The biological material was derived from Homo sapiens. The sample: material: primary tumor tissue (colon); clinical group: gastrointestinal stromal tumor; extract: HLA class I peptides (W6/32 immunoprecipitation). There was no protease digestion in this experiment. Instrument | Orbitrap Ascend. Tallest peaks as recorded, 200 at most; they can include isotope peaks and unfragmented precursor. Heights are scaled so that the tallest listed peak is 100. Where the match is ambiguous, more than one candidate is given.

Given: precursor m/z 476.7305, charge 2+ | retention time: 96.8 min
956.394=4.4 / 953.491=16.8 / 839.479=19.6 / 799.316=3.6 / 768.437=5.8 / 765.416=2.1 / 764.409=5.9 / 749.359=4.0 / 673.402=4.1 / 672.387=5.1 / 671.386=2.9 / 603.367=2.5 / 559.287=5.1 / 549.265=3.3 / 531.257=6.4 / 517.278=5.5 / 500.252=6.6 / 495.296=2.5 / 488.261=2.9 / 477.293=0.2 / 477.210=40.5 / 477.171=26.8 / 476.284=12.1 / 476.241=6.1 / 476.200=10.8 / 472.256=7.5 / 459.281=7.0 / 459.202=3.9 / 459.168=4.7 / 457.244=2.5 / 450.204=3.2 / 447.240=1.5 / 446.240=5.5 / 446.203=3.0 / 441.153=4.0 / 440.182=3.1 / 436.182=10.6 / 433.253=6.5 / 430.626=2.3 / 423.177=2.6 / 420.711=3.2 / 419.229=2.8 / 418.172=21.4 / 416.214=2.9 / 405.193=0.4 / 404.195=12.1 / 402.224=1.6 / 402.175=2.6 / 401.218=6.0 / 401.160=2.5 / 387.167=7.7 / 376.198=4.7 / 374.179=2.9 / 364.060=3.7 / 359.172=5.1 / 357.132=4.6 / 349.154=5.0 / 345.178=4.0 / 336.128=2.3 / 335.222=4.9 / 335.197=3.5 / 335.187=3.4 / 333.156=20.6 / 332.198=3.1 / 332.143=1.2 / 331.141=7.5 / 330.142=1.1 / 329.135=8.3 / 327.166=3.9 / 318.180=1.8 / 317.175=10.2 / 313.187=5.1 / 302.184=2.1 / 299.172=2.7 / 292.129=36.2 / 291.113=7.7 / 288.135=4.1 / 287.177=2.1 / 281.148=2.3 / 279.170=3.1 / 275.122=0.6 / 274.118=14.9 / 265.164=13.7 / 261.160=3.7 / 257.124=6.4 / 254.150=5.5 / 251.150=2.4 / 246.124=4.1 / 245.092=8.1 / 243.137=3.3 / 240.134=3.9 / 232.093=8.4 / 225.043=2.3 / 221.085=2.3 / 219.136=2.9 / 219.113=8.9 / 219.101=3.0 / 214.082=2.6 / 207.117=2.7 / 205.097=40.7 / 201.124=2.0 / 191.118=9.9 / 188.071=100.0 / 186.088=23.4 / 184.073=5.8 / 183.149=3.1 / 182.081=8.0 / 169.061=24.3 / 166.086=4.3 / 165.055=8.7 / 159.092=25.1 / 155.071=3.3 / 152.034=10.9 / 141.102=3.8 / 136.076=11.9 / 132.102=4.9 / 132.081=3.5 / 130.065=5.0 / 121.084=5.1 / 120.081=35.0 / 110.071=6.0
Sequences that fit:
- GQFALSGSW, probability 99%
Modified residues: none; Calculated monoisotopic mass: 951.4450 Da; Error: +1.5 ppm; Explained intensity: 36%; Protein: Small ribosomal subunit protein RACK1 (RACK1, P63244); Position in protein: 75-83; Residues the ladder does not order: G1-Q2
Labelled peaks: 205.097 -> y1, 292.129 -> y2, 349.154 -> y3, 436.182 -> y4, 549.265 -> y5, 186.088 -> b2, 333.156 -> b3, 404.195 -> b4, 517.278 -> b5, 274.118 -> y2-H2O, 331.141 -> y3-H2O, 418.172 -> y4-H2O, 531.257 -> y5-H2O, 749.359 -> y7-H2O, 169.061 -> b2-NH3, 387.167 -> b4-NH3, 500.252 -> b5-NH3, 376.198 -> a4, 214.082 -> internal SGS-H2O, 232.093 -> internal SGS, 332.198 -> internal FAL, 345.178 -> internal LSGS, 419.229 -> internal FALS, 120.081 -> F immonium, 159.092 -> W immonium, 121.084 -> F immonium isotope, 275.122 -> y2-H2O isotope, 332.143 -> y3-H2O isotope